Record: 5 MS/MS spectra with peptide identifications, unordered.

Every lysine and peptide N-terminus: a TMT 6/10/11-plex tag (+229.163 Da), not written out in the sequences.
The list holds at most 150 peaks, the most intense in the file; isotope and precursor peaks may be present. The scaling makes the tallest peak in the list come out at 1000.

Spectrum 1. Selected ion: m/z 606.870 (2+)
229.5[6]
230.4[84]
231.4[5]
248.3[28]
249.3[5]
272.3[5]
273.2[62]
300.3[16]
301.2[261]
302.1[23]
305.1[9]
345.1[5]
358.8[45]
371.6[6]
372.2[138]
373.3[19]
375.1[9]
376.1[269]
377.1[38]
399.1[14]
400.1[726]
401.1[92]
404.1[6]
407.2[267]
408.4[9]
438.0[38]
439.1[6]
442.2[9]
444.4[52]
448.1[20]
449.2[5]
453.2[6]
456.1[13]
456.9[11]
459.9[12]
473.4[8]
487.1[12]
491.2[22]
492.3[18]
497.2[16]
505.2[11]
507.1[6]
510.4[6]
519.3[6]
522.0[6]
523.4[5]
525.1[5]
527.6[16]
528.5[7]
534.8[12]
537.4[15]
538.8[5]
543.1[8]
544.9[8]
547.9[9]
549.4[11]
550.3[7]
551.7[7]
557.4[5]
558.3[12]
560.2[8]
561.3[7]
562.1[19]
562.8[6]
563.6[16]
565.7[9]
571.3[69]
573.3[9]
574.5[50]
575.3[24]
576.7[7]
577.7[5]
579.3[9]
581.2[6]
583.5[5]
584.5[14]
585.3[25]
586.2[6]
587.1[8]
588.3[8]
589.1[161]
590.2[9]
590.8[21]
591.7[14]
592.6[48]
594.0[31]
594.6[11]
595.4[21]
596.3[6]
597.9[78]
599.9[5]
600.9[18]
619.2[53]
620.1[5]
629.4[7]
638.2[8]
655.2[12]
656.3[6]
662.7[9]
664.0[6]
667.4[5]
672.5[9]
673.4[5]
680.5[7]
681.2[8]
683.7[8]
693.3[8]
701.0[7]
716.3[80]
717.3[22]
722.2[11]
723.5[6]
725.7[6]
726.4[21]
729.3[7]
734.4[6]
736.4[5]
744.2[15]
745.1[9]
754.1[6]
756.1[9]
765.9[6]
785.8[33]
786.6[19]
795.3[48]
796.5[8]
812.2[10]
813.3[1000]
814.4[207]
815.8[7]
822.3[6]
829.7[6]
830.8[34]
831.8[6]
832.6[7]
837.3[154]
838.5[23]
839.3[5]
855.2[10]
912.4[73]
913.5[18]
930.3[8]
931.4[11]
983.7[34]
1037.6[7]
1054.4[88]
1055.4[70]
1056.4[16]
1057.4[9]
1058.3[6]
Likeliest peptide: AVPPGADK - near certain, 99%
Formula: C49[13C]8H95N11[15N]2O15
Calculated mass: 1211.7280 Da
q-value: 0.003
Protein's organism: Homo sapiens
Annotated peaks: y_1 (376.1); y_2 (491.2); y_4 (619.2); y_5 (716.3); y_5++ (358.8); y_6 (813.3); y_6++ (407.2); y_7 (912.4); b_1 (301.2); b_2 (400.1); b_7 (837.3); y_6-H2O (795.3); a_1 (273.2); a_2 (372.2); precursor-H2O++ (597.9); y_1 iso1 (377.1); b_2 iso1 (401.1); y_4 iso1 (620.1); y_5 iso1 (717.3); y_6 iso1 (814.4); b_7 iso1 (838.5); y_7 iso1 (913.5)

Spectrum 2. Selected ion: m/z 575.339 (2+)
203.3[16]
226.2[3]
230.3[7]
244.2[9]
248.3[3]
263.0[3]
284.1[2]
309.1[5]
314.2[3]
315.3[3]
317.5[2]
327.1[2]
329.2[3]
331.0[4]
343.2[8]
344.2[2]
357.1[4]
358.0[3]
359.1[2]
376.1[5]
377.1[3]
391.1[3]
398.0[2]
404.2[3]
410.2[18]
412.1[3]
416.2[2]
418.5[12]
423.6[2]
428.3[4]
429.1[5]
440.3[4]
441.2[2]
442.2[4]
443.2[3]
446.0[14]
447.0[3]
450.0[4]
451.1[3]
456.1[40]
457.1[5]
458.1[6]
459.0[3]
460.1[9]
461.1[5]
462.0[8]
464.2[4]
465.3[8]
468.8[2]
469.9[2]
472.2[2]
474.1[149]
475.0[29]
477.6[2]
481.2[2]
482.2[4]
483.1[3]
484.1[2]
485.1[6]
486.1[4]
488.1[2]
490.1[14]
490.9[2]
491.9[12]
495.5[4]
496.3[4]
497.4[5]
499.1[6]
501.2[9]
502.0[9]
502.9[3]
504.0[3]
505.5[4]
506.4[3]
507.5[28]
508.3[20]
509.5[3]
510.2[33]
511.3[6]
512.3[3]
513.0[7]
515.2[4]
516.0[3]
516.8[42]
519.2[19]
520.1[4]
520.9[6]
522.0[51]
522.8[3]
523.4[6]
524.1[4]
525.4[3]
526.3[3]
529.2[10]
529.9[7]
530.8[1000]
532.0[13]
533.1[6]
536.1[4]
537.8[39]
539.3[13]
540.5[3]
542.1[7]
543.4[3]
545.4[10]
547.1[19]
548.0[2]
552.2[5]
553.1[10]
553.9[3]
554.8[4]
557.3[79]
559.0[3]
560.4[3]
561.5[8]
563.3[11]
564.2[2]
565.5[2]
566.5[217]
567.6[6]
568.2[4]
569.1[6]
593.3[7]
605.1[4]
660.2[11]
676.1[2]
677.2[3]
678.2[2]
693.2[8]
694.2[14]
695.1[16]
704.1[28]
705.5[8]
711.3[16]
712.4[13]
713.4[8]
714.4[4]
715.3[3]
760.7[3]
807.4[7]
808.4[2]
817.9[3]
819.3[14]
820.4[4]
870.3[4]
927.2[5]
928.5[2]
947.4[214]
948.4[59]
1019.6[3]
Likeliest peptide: ILTFDQLA - near certain, 98%
Formula: C51[13C]4H89N10[15N]O15
Calculated mass: 1148.6644 Da
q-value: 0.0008
Protein's organism: Homo sapiens
Annotated peaks: b_2 (456.1); b_3 (557.3); b_6 (947.4); precursor-H2O++ (566.5); b_2 iso1 (457.1); b_6 iso1 (948.4)

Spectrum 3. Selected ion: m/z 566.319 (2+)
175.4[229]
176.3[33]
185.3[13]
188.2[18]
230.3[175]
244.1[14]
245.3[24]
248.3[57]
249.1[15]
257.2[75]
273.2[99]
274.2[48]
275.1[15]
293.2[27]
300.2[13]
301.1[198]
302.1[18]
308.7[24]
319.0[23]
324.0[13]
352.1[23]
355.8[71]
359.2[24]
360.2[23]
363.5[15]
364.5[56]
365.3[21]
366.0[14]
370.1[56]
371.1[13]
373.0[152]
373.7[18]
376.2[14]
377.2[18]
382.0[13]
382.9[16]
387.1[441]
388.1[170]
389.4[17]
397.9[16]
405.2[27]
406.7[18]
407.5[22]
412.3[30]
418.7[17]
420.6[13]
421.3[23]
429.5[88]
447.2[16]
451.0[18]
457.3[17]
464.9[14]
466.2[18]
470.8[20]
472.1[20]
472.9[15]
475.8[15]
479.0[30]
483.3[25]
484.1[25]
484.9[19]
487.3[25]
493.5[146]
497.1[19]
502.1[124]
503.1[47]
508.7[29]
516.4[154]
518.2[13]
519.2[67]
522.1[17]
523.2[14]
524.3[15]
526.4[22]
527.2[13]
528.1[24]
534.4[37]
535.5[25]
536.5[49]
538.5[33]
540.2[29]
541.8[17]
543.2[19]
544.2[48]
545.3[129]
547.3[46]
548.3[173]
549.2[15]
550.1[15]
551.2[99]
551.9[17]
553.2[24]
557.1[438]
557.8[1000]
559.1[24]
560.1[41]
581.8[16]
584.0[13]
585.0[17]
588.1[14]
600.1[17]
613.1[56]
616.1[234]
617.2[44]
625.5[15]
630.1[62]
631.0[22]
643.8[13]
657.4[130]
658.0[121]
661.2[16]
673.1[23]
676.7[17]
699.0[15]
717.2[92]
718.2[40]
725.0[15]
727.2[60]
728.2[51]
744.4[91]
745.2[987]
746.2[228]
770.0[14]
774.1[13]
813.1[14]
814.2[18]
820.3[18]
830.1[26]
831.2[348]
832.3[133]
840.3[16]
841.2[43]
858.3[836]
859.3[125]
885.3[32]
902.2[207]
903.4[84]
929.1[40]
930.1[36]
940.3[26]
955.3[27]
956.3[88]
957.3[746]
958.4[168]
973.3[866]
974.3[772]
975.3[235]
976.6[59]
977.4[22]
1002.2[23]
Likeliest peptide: ASNNELVR - near certain, 99%
Formula: C44[13C]4H83N14[15N]O16
Calculated mass: 1130.6247 Da
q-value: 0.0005
Protein's organism: Homo sapiens
Annotated peaks: y_3 (387.1); y_5 (630.1); y_6 (744.4); y_7 (831.2); b_1 (301.1); b_2 (388.1); b_3 (502.1); b_4 (616.1); b_5 (745.2); b_6 (858.3); b_7 (957.3); b_3-H2O (484.1); b_7-NH3 (940.3); a_1 (273.2); precursor-H2O++ (557.1); b_3 iso1 (503.1); b_4 iso1 (617.2); y_5 iso1 (631.0); b_5 iso1 (746.2); y_7 iso1 (832.3); b_6 iso1 (859.3); b_7 iso1 (958.4)

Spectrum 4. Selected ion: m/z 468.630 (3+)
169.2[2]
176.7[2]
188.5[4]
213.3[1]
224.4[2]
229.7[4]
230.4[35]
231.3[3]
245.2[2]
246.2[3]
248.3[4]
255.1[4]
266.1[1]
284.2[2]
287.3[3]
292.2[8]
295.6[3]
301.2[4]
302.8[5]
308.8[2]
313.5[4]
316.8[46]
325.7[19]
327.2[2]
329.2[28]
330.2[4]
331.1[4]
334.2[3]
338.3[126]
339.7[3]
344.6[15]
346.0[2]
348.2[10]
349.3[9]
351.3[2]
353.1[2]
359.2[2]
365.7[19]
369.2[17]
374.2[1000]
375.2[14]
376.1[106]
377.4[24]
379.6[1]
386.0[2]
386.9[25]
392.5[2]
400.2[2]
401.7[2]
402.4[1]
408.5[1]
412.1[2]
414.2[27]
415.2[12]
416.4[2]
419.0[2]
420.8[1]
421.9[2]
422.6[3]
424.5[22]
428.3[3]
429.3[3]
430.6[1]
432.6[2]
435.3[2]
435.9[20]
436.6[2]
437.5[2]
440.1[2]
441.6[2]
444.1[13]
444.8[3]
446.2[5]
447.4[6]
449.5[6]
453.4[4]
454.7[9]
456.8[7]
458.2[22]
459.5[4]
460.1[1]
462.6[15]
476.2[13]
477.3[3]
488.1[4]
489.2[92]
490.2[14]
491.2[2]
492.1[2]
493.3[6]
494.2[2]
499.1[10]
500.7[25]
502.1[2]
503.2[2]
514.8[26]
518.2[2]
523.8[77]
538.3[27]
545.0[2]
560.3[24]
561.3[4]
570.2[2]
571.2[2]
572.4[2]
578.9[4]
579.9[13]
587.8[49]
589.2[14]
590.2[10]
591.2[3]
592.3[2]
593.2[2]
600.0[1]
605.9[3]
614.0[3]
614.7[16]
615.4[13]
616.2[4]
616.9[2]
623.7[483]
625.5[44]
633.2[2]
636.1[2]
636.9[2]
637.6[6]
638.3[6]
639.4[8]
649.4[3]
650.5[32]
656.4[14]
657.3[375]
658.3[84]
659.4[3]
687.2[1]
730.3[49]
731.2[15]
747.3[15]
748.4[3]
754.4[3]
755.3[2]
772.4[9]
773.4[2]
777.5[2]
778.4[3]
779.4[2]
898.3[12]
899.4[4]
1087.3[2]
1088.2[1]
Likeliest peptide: VFRDPALK - near certain, 99%
Formula: C60[13C]8H112N14[15N]2O15
Calculated mass: 1402.8702 Da
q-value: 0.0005
Protein's organism: Homo sapiens
Annotated peaks: y_1 (376.1); y_2 (489.2); y_3 (560.3); y_4 (657.3); y_5++ (386.9); y_7++ (538.3); b_3++ (316.8); b_4++ (374.2); b_7++ (514.8); b_4-NH3 (730.3); y_2 iso1 (490.2); y_3 iso1 (561.3); y_4 iso1 (658.3); b_4-NH3 iso1 (731.2)

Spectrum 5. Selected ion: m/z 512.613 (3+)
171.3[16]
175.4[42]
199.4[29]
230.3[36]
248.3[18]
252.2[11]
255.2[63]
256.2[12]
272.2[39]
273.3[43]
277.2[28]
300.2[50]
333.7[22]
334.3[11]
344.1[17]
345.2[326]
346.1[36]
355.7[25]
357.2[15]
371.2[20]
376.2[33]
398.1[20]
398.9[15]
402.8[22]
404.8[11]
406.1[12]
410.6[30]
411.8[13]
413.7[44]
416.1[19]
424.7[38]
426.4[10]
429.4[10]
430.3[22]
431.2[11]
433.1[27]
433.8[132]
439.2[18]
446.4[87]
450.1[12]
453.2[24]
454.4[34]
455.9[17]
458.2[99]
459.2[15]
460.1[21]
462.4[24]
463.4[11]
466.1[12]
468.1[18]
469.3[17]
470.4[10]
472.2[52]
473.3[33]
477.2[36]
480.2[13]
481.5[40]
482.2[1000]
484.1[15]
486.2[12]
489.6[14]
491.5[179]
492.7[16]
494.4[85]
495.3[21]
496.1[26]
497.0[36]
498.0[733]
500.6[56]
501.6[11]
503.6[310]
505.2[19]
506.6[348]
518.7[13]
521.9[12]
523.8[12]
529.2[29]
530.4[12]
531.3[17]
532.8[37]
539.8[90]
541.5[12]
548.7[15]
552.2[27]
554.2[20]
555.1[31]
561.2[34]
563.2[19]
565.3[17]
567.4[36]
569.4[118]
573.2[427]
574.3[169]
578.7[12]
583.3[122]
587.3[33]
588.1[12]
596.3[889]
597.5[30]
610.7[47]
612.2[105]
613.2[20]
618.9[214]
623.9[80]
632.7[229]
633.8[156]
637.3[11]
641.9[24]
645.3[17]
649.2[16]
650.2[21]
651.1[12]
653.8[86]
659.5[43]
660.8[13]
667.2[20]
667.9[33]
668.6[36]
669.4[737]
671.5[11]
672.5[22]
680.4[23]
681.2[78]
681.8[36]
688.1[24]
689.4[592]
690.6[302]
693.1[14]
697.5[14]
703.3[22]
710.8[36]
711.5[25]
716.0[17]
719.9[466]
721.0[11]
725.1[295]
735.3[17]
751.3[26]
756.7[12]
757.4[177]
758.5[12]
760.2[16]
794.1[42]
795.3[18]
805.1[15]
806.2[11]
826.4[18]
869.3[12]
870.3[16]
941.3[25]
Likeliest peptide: DIPGLTDTTVPR and a sodium ion in place of a proton (+21.982 Da), position not fixed by the fragments - very likely, 90%
Protein's organism: Homo sapiens
Annotated peaks: y_2 (272.2); y_4 (472.2); y_5 (573.2); y_9++ (491.5); y_10++ (539.8); y_11++ (596.3); b_1 (345.2); b_2 (458.2); b_4 (612.2); b_5 (725.1); b_7++ (482.2); b_9++ (583.3); b_10++ (632.7); b_10-H2O++ (623.9); precursor-H2O+++ (506.6); b_2 iso1 (459.2); y_5 iso1 (574.3); b_4 iso1 (613.2)

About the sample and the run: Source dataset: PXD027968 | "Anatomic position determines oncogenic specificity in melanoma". The sample under study is from Homo sapiens. Cleavage enzyme: trypsin. The instrument in this experiment was Orbitrap Fusion Lumos; ions were fragmented by CID. Expect fragment mass errors of up to 0.5 m/z.